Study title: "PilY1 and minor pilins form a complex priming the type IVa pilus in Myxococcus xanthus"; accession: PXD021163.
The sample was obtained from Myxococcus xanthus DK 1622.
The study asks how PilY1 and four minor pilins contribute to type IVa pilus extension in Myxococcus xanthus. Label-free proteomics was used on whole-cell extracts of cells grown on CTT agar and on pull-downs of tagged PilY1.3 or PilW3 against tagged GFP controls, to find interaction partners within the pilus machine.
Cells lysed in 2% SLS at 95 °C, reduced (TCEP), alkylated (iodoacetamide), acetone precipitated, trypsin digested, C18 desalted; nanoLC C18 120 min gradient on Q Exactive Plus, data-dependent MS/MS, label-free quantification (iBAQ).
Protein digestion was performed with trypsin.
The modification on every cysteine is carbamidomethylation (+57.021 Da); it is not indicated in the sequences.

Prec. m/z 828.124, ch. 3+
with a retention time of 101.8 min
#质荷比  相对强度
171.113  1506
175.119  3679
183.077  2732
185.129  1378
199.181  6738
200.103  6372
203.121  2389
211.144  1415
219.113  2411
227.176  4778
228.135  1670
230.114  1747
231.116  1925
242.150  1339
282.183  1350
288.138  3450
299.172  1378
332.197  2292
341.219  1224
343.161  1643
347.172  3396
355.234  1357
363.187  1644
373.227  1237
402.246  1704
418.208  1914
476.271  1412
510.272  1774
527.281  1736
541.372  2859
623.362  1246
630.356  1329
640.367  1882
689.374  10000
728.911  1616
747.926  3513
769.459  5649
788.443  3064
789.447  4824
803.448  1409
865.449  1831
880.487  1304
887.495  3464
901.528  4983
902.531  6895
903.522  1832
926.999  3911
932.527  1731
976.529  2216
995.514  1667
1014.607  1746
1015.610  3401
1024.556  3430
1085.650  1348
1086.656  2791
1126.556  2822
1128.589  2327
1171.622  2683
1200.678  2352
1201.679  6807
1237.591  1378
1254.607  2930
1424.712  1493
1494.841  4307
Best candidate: AQFALVTQEPLLFHGTVLDNLR
Posterior probability: 99%
PTMs: none
Matched intensity: 29%
Backbone bonds with an ion: 12 of 21
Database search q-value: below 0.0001
Taxon: Myxococcus xanthus
Precursor neutral mass: 2481.350 Da
Order taken from the database: A1-Q2, T7-E9, P10-L12, G15-V17, L18-D19, N20-L21
Explained peaks: 175.119 = y(1) | 183.077 = b(2)-17 | 200.103 = b(2) | 332.197 = internal FAL | 343.161 = internal LDN | 347.172 = b(3) | 402.246 = y(3) | 418.208 = b(4) | 630.356 = b(6) | 747.926 = y(13)^2 | 803.448 = y(14)-18^2 | 887.495 = y(8) | 926.999 = b(17)^2 | 976.529 = y(17)^2 | 1024.556 = y(9) | 1171.622 = y(10) | 1494.841 = y(13)
Likely also present: LLAGVDAILVPGGFGVR, 2+, precursor 827.49. Ions: 227.176 = b(2) | 355.234 = b(4) | 640.367 = b(7) | 689.374 = y(7) | 788.443 = y(8) | 901.528 = y(9) | 1014.607 = y(10) | 1085.650 = y(11) | 1200.678 = y(12)